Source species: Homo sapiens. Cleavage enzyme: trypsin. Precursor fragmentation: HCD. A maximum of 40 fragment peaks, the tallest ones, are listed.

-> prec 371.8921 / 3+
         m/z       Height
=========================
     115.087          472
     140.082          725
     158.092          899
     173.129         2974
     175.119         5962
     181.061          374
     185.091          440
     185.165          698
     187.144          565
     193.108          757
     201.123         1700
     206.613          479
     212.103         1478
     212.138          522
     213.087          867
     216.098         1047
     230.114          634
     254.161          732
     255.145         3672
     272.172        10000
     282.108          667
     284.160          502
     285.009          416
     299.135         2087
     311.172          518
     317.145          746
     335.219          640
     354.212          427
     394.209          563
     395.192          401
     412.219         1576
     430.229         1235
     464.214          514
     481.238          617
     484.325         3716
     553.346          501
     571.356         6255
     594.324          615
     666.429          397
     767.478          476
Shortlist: {"LSQTLSLVPR": "99%"}
Mods: none; Error: -0.8 ppm; Intensity explained: 81%; Bonds covered: 6 of 9; Source protein: Galactosylgalactosylxylosylprotein 3-beta-glucuronosyltransferase 3 (B3GAT3, O94766); Location: 96-105; Stretches of unproven order: L1-S2, Q3-T4, L7-V8
Fragment annotation:
ion	m/z
y1	175.119
y2	272.172
y4	484.325
y5	571.356
b2	201.123
b4	430.229
y1-NH3	158.092
y2-H2O	254.161
y2-NH3	255.145
y3-NH3	354.212
y5-H2O	553.346
y6-H2O	666.429
y7-H2O	767.478
b3-H2O	311.172
b4-H2O	412.219
a2	173.129
int. QT-H2O	212.103
int. SQ	216.098
int. QT	230.114
int. SQT-H2O	299.135
int. SQT	317.145